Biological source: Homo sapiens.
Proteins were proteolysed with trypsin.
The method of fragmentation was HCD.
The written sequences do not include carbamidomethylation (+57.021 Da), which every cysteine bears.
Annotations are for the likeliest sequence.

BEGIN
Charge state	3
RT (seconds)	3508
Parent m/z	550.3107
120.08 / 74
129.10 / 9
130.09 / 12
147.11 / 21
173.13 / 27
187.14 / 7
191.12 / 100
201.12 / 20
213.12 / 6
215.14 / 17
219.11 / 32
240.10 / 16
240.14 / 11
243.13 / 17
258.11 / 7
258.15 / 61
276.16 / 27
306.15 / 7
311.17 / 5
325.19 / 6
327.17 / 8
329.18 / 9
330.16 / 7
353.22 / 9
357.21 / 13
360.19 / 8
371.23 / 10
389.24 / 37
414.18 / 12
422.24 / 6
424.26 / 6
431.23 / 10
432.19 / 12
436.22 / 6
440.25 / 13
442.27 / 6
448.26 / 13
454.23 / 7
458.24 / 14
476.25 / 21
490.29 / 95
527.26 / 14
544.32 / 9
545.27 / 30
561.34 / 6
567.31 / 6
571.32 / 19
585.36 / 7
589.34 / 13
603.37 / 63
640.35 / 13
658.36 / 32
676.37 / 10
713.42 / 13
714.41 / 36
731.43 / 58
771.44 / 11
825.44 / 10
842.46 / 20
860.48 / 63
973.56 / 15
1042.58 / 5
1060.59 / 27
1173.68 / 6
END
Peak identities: 147.11: y1 +K; 276.16: y2 +E; 389.24: y3 +L; 490.29: y4 +T; 603.37: y5 +L; 731.43: y6 +Q; 860.48: y7 +E; 973.56: y8 +L; 1060.59: y9 +S; 1173.68: y10 +L; 219.11: b2 +AF; 306.15: b3 +S; 476.25: b5 +GL; 589.34: b6 +L; 676.37: b7 +S; 129.10: y1-H2O; 130.09: y1-NH3; 258.15: y2-H2O; 371.23: y3-H2O; 585.36: y5-H2O; 713.42: y6-H2O; 714.41: y6-NH3; 357.21: y6-H2O 2+; 842.46: y7-H2O; 1042.58: y9-H2O; 458.24: b5-H2O; 571.32: b6-H2O; 658.36: b7-H2O; 771.44: b8-H2O; 191.12: a2; 448.26: a5; 561.34: a6; 173.13: internal-LS-CO; 187.14: internal-LT-CO; 201.12: internal-LS; 215.14: internal-LT; 240.10: internal-EQ-H2O; 243.13: internal-LE; 258.11: internal-EQ; 120.08: F immonium
What it could be:
1) AFSGLLSLEQLTLEK, 0.99
Calculated mass: 1647.9083 Da; Precursor mass error: +1.2 ppm; Matched intensity: 82%; From protein: Leucine-rich repeat and immunoglobulin-like domain-containing nogo receptor-interacting protein 2 (LINGO2, Q7L985); Protein's organism: Homo sapiens; Measured neutral mass: 1647.910 Da; Order taken from the database: A1-F2, G4-L5